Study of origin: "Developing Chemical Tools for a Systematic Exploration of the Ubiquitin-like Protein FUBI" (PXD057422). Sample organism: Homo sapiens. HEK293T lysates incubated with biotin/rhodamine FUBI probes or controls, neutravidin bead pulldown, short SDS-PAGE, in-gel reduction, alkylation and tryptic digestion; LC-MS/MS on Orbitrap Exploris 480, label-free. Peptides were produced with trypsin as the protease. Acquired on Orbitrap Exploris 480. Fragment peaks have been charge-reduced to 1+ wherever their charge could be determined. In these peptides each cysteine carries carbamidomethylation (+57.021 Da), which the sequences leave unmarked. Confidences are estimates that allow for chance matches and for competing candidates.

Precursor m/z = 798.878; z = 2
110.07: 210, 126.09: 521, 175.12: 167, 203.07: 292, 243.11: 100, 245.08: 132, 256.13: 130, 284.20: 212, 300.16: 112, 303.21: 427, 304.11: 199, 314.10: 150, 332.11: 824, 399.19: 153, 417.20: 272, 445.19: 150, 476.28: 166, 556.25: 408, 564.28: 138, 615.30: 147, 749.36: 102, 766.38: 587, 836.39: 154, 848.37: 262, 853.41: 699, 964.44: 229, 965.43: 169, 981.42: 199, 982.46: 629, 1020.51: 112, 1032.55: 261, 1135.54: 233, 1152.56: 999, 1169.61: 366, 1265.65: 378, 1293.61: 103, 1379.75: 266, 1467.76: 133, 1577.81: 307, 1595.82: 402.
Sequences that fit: {"GLQ(+0.98)SFVQCQPFER": "possible, 50%"}
Observed mass: 1595.741 Da
Annotation: 175.12 -> y1, 836.39 -> y6, 964.44 -> y7, 300.16 -> b3, 1293.61 -> b11